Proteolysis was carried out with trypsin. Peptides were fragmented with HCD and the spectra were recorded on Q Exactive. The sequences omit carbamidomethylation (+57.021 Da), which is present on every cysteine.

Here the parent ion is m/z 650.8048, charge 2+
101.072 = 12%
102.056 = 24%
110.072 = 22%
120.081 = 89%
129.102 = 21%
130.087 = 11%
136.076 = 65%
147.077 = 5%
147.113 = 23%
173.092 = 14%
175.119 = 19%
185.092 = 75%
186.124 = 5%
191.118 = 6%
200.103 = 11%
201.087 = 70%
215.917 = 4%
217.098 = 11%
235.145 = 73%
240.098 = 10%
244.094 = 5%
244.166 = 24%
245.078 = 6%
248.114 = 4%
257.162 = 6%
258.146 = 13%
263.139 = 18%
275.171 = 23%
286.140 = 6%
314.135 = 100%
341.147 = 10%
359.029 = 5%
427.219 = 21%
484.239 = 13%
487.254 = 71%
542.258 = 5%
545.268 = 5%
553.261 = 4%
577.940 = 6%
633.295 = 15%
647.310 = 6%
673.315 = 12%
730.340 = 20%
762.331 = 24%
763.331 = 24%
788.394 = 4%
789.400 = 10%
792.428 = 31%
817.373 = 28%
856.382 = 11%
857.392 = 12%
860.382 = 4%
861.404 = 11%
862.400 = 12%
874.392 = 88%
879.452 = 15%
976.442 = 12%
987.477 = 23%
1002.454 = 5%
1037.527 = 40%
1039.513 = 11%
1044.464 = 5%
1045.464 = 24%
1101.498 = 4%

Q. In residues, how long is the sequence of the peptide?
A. It has 13 residues.

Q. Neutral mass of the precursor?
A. By the relation M = (m/z − 1.00728) × 2, M is 1299.595 Da.

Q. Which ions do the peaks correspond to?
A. 101.072 imm. Q, 102.056 imm. E, 129.102 y1-H2O, 130.087 y1-NH3, 147.113 y1, 185.092 b2, 244.094 int(GGE), 257.162 y2-H2O, 258.146 y2-NH3, 275.171 y2, 286.140 a3, 314.135 b3, 341.147 int(PDQ), 427.219 b4, 484.239 b5, 487.254 y4, 553.261 b6-H2O, 673.315 y6, 730.340 y7, 817.373 y8, 856.382 y9-H2O, 857.392 y9-H2O iso1, 874.392 y9, 987.477 y10

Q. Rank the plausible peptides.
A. (ac)-AAELGSGGEPDQK
How sure: near certain, 99%

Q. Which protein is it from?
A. Sodium channel and clathrin linker 1 (SCLT1, A0A8V0XYE2, Gallus gallus), residues 2 to 14.

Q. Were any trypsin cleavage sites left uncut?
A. No missed sites.

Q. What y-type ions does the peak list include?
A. y1, y2, y4, y6, y7, y8, y9 and y10.